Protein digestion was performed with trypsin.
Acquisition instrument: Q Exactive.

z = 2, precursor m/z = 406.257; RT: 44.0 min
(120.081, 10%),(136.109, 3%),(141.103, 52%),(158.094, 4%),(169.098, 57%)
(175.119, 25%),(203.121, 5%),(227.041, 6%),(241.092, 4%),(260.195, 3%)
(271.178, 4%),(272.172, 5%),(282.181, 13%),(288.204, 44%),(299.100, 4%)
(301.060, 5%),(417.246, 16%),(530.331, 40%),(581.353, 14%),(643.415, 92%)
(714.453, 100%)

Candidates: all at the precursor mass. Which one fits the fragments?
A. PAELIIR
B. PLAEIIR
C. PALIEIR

Result: C, PALIEIR. Compare the matched b and y ions: 5 for A, 5 for B and 8 for C.

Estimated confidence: near certain, 99%
Fragment assignments: 175.119 = y1 | 288.204 = y2 | 417.246 = y3 | 530.331 = y4 | 643.415 = y5 | 714.453 = y6 | 169.098 = b2 | 282.181 = b3 | 158.094 = y1-NH3 | 271.178 = y2-NH3 | 141.103 = a2